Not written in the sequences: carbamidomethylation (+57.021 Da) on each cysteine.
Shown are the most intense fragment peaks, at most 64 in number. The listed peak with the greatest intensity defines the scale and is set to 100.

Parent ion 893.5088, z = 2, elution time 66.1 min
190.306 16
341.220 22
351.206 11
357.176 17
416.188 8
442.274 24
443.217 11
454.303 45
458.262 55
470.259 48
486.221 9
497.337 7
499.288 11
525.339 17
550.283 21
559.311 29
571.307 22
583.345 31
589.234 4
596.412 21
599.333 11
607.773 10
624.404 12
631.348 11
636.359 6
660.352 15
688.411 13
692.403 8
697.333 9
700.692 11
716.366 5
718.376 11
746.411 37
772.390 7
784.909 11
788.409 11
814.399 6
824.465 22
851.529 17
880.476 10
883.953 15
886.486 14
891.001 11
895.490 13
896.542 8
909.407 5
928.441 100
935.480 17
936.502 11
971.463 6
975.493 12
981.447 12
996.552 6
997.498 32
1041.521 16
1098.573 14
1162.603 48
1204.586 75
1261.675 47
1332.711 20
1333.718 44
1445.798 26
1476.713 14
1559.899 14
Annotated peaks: 341.22 b3, 454.30 b4, 458.26 y4, 525.34 b5, 559.31 y5, 596.41 a6, 624.40 b6, 631.35 y11^2, 660.35 y6, 788.41 y7, 851.53 b8, 935.48 y8, 1162.60 y10, 1261.68 y11, 1332.71 y12, 1445.80 y13
Leading candidate: NILLAVNLFQTTPVDK, firm, 99%
PTMs: none; Elemental formula: C82H136N20O24; Mass error: -0.3 ppm; Intensity explained: 33%; Bond coverage: 9 of 15; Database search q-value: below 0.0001; Measured neutral mass: 1785.003 Da; Stretches of unproven order: N1-L3, N7-L8, P13-K16
Probable second peptide in the scan: LDQLIYIPLPDEDSR (2+, m/z 893.96): 357.18 b3, 470.26 b4, 583.35 b5, 746.41 b6, 928.44 y8, 1041.52 y9, 1204.59 y10

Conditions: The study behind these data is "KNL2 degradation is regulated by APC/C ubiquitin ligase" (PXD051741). Derived from Arabidopsis thaliana. The sample: extract: IgG bead affinity purification, in-gel tryptic digest. The protease used was trypsin. The data come from maXis.